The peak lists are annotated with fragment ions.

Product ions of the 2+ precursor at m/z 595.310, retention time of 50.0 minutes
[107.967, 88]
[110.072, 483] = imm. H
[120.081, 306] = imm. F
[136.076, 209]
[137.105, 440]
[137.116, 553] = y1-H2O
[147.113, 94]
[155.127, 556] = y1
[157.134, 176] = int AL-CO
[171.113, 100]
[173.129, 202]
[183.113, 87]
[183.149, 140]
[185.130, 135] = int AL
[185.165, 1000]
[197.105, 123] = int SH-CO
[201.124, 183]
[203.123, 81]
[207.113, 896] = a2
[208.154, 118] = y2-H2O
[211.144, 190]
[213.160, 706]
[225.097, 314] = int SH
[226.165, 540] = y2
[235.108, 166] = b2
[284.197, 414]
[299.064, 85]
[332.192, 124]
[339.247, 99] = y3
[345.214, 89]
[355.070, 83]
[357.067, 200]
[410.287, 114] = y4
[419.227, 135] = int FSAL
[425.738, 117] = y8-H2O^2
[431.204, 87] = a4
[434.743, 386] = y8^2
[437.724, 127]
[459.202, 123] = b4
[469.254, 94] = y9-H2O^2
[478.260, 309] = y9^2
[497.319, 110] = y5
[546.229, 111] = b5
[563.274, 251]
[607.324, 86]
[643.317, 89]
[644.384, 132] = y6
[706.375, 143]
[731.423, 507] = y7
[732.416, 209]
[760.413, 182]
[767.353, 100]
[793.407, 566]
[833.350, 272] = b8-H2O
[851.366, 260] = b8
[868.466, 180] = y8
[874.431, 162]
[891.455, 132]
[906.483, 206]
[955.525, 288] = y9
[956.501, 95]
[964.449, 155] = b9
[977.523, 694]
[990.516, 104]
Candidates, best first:
#1 SFSHSFSALAK(+8), 0.99
Mods: a heavy SILAC label on K11
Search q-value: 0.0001
Protein: Nuclear cap-binding protein subunit 1 (NCBP1, Q09161)
Protein positions: 558-568
Neutral mass: 1188.605 Da
Residues whose order the peaks leave open: S1-F2

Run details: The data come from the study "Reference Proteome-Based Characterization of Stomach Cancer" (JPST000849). Source species: Homo sapiens. Conditions of this sample: strain: SNU-1; material: cells; health: stomach cancer; fraction: fraction 7. The enzyme used for digestion was trypsin. The spectra come from Q Exactive, and fragmentation was by HCD.